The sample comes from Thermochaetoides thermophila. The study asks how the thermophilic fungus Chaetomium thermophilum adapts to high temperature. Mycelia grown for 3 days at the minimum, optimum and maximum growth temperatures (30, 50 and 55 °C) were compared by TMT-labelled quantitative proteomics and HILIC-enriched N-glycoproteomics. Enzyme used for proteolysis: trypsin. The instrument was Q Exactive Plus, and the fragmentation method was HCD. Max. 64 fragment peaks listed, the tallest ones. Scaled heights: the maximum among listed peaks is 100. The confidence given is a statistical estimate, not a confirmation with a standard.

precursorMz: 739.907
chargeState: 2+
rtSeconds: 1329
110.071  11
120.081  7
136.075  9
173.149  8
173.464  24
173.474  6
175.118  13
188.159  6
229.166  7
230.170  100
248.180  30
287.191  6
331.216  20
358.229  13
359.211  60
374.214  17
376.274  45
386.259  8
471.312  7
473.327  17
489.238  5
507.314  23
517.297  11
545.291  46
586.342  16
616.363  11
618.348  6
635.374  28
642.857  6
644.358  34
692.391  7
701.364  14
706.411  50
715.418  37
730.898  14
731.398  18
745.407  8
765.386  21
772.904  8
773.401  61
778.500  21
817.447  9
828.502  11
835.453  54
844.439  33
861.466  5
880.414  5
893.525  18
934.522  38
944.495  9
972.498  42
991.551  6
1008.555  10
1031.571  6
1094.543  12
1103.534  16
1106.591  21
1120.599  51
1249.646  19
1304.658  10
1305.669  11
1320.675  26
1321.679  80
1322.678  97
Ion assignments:
mz,ion
376.27,y1+
507.31,y2+
635.37,y3+
706.41,y4+
835.45,y5+
934.52,y6+
1120.60,y7+
359.21,b1+
545.29,b2+
644.36,b3+
773.40,b4+
844.44,b5+
972.50,b6+
1103.53,b7+
618.35,y3-NH3+
817.45,y5-H2O+
331.22,a1+
517.30,a2+
616.36,a3+
745.41,a4+
944.50,a6+
730.90,prec-H2O++
731.40,prec-NH3++
230.17,cleaved tag
What it could be:
1) [TMT6plex]-EWVEAQMK[TMT6plex] [almost certain]
Modified residues: a TMT 6/10/11-plex tag on the N-terminus and a TMT 6/10/11-plex tag on K8; Elemental formula: C61[13C]8H109N13[15N]2O18S; Explained intensity: 54%; Source protein: Cytochrome oxidase c assembly-domain-containing protein (CTHT_0044980, G0S990); Position in protein: 148-155; Protein's organism: Chaetomium thermophilum; Measured neutral mass: 1477.799 Da; Order not shown by the fragments: none